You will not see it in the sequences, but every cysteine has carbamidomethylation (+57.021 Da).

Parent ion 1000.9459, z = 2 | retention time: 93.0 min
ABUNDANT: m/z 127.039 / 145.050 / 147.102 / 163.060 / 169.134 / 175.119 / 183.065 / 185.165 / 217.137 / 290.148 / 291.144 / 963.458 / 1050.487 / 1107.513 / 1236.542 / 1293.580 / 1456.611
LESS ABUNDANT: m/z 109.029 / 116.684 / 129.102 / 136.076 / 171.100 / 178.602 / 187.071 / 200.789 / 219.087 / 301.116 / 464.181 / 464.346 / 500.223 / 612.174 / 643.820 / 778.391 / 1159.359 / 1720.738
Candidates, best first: {"IMGGGEYGEGSGGANNFLDR": 0.90}
Modifications: none
Elemental formula: C83H125N25O31S
Mass error: +3.9 ppm
Matched intensity: 45%
Cleavages seen: 8 of 19
Species: Chlamydomonas reinhardtii
Residues whose order the peaks leave open: I1-Y7, G12-A14, N15-L18
Matched peaks:
136.076,imm. Y
175.119,y1
187.071,internal GE
217.137,a2
290.148,y2
301.116,internal GGGE
778.391,y6
963.458,y9
1050.487,y10
1107.513,y11
1236.542,y12
1293.580,y13

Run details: The specimen is from Chlamydomonas reinhardtii. Experimental condition: strain: 21gr (CC-1690, mt+); genotype: wild type; material: cilia. Proteolysis was carried out with trypsin. Mass spectrometer: Q Exactive HF. Fragmentation method: HCD.